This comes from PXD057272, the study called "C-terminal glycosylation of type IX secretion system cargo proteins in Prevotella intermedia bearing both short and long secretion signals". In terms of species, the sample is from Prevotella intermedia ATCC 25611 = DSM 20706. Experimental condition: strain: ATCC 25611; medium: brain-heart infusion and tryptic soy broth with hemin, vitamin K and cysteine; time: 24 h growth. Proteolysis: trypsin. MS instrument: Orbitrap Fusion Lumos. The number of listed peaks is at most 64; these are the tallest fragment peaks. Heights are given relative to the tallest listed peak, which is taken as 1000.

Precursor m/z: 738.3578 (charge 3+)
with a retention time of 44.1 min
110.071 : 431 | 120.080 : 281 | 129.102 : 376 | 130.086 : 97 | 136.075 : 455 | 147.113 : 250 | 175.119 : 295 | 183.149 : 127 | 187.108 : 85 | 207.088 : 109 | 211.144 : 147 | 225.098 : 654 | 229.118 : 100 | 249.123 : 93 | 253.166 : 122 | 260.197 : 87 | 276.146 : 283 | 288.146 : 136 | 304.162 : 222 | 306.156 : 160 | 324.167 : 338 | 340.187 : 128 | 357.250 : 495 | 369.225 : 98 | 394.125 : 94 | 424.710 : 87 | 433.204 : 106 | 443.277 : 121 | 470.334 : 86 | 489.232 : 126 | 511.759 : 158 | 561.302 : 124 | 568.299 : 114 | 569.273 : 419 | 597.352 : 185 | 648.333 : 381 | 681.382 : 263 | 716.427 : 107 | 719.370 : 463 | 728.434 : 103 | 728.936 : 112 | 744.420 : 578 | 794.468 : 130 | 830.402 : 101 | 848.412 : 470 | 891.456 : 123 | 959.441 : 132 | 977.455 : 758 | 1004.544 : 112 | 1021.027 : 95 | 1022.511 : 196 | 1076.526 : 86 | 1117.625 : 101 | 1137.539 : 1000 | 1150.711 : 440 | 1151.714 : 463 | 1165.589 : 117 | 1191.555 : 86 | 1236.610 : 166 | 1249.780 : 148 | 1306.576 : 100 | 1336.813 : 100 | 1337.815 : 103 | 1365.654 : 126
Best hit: KDSPTLGKYVM[Oxidation]EELSEENK (confidence 0.60) / something unlisted (confidence 0.40)
Precursor neutral mass: 2212.052 Da
Fragment assignments: 130.086 (y1-NH3); 136.075 (imm Y); 147.113 (y1); 424.710 (y7++); 489.232 (y8++); 719.370 (y6); 830.402 (y7-H2O); 848.412 (y7); 959.441 (y8-H2O); 977.455 (y8)